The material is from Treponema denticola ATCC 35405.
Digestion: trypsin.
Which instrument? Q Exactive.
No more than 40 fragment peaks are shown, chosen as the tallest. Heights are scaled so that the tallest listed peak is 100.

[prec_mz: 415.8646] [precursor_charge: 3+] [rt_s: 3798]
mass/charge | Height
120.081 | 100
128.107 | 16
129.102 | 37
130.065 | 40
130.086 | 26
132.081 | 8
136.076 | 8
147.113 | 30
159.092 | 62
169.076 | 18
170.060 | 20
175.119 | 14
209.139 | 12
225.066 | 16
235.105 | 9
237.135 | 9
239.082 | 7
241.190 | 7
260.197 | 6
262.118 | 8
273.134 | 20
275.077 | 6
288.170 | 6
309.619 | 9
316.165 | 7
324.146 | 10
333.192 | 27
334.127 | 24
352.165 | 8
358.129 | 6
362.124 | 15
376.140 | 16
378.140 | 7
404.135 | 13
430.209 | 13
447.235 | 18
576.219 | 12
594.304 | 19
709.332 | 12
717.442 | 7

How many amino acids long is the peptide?
Residues: 9.

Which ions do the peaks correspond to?
147.113 (y1 +K) | 333.192 (y2 +W) | 447.235 (y3 +N) | 594.304 (y4 +F) | 709.332 (y5 +D) | 129.102 (y1-H2O) | 130.086 (y1-NH3) | 316.165 (y2-NH3) | 430.209 (y3-NH3) | 273.134 (a2) | 209.139 (internal HV-CO) | 237.135 (internal HV) | 262.118 (internal FN) | 324.146 (internal WH) | 120.081 (immonium F) | 159.092 (immonium W)

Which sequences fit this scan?
NWHVDFNWK
Assignment confidence: 0.99

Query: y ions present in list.
y1, y2, y3, y4 and y5.